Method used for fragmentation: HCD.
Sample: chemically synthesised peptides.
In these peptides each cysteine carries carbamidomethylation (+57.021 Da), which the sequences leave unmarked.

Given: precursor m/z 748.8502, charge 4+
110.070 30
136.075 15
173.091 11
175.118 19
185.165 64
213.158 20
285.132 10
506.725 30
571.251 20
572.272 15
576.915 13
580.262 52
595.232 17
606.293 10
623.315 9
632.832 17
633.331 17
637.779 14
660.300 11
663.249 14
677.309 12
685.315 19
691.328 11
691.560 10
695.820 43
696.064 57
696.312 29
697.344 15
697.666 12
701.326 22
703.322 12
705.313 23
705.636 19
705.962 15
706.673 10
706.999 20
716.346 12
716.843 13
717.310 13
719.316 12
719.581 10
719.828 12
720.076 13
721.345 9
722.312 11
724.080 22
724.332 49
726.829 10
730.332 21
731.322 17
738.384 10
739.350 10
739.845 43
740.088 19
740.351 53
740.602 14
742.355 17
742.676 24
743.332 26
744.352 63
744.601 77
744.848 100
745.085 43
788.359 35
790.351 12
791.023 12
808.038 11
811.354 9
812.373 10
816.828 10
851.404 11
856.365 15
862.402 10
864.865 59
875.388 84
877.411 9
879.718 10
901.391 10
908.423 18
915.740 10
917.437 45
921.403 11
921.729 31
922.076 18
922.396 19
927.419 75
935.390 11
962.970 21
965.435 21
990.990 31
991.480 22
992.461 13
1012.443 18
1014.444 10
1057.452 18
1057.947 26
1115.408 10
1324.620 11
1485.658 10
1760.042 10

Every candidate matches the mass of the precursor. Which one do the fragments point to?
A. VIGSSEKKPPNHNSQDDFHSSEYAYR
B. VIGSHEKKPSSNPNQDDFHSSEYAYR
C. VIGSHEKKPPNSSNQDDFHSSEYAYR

VIGSHEKKPSSNPNQDDFHSSEYAYR (B). Tally of matched b and y ions: 16 for A, 22 for B and 19 for C.

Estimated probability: 99%
Annotated peaks:
110.07	Imm-H
136.08	Imm-Y
175.12	y1
185.17	a2
213.16	b2
285.13	internal FH
506.73	y8^2+
571.25	y9-H2O^2+
572.27	y4
576.92	y14^3+
580.26	y9^2+
623.32	b6
632.83	b12^2+
633.33	b12^2+ isotope
637.78	y10^2+
701.33	y5
705.31	y18^3+
706.67	b19^3+
724.08	y25^4+
724.33	y25^4+ isotope
738.38	b14^2+
744.35	p-H2O^4+
744.60	p-NH3^4+
744.85	p-NH3^4+ isotope
788.36	y6
851.40	b16-NH3^2+
856.37	y14-NH3^2+
864.87	y14^2+
875.39	y7
908.42	y23^3+
917.44	b17^2+
927.42	y24^3+
990.99	b18^2+
1012.44	y8
1057.45	y18^2+
1057.95	y18^2+ isotope